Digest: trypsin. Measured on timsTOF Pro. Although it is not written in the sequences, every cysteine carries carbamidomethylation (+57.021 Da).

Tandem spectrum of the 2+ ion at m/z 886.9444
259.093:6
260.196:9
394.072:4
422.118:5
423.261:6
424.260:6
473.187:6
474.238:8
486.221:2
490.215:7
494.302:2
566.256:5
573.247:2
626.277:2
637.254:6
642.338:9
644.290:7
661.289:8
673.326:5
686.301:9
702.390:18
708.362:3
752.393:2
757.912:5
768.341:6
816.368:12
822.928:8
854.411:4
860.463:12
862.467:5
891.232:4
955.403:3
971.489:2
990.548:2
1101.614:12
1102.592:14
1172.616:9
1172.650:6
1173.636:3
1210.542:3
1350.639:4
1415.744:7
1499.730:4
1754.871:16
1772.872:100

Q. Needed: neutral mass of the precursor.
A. It is 1771.874 Da, since (m/z − 1.00728) × 2 gives that value.

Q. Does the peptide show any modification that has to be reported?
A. None.

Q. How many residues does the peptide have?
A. It has 16 residues.

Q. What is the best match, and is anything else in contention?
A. EEVDQAIQSAHAAYLK 99%

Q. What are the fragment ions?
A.
260.196: y2
423.261: y3
494.302: y4
702.390: y6
860.463: y8
1101.614: y10
1172.650: y11
1415.744: y13
708.362: y13²⁺
757.912: y14²⁺
259.093: b2
473.187: b4
1350.639: b13
971.489: y9-NH3
642.338: y12-NH3²⁺
768.341: b7-NH3

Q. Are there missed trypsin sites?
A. Missed cleavages: none.

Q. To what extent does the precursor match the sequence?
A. Since the calculated m/z is 886.9443, the error works out to +0.1 ppm.

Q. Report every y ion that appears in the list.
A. y2, y3, y4, y6, y8, y10, y11, y13 and y14.